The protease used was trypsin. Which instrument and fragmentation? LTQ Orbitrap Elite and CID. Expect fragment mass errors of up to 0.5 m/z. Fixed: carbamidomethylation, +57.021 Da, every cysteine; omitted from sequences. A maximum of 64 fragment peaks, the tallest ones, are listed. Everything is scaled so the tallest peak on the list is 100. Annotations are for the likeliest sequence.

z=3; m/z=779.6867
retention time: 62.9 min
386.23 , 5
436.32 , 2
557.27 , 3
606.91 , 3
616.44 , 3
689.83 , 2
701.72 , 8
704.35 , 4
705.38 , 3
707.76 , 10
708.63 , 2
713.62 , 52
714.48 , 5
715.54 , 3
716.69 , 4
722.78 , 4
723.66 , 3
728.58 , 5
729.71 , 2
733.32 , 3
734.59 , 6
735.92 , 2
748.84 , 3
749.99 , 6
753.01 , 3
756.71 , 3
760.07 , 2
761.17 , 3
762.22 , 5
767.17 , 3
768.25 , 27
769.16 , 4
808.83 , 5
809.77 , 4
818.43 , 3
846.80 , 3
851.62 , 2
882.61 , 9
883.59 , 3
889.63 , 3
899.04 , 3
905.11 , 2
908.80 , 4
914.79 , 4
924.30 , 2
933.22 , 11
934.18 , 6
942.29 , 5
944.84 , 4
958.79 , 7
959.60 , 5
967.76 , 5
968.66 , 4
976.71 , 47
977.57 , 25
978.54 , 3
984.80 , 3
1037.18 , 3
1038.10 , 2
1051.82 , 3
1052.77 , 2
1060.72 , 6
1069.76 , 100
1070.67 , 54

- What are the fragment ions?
  y14++ = 882.61; y15++ +T = 933.22; y16++ +S = 976.71; y17++ +W = 1069.76; y17+++ = 713.62; b3+ +AQW = 386.23; y17-H2O+++ or y17-NH3+++ = 707.76

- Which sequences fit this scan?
  AQWSTM(+15.99)CMLVELHTQSQDR (highly likely); AQWSTMCM(+15.99)LVELHTQSQDR (less likely)
The site of the modification is ambiguous.

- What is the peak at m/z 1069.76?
  The peak at m/z 1069.76 is y17++: the last 17 residues (WSTMCMLVELHTQSQDR), charge 2+.

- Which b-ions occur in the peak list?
  b3.

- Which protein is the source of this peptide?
  Histone acetyltransferase p300 (EP300, Q09472), residues 1647 to 1665.